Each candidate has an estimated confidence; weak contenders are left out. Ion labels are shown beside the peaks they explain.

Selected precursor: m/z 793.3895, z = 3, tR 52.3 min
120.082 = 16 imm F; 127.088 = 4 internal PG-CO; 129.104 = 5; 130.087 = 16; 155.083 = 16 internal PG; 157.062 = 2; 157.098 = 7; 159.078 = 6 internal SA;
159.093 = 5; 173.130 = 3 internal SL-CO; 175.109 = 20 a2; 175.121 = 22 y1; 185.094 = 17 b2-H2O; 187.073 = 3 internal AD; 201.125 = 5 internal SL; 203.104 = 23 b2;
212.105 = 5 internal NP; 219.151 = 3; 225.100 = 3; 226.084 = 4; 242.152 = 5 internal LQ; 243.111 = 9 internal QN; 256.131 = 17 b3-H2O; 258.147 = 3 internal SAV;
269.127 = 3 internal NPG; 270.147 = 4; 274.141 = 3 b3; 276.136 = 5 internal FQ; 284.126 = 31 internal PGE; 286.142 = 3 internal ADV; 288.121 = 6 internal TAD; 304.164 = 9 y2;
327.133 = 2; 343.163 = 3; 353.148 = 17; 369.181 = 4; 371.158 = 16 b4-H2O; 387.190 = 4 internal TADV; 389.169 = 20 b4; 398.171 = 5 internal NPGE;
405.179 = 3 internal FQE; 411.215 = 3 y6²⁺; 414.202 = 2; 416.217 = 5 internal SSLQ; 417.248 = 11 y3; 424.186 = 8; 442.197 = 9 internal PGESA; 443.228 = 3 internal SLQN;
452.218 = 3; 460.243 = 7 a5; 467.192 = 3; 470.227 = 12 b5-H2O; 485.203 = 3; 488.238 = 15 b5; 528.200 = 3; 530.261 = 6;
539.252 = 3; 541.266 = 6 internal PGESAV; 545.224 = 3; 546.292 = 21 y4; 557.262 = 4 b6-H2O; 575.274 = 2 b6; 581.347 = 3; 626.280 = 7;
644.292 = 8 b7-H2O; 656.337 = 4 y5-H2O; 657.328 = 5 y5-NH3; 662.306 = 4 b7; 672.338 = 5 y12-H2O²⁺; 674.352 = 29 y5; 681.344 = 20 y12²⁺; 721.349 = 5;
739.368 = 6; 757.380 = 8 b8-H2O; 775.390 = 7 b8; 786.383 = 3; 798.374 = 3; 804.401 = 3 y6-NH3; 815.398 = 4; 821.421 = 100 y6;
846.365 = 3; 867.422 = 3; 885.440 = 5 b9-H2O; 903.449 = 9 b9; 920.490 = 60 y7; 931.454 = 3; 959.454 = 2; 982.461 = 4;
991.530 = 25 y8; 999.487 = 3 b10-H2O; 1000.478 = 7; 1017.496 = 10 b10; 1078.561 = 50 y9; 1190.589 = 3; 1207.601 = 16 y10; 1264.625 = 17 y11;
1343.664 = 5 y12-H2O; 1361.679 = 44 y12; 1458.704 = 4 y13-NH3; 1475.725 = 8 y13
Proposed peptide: TTADVSSLQNPGESAVFQELER - very strong
Mods: none; Molecular formula: C100H160N28O39; Error: +2.9 ppm; Explained intensity: 84%; Measured neutral mass: 2377.147 Da; Residues whose order the peaks leave open: none

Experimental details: Cleavage enzyme: trypsin. Instrument = Orbitrap Exploris 480; fragmentation = HCD.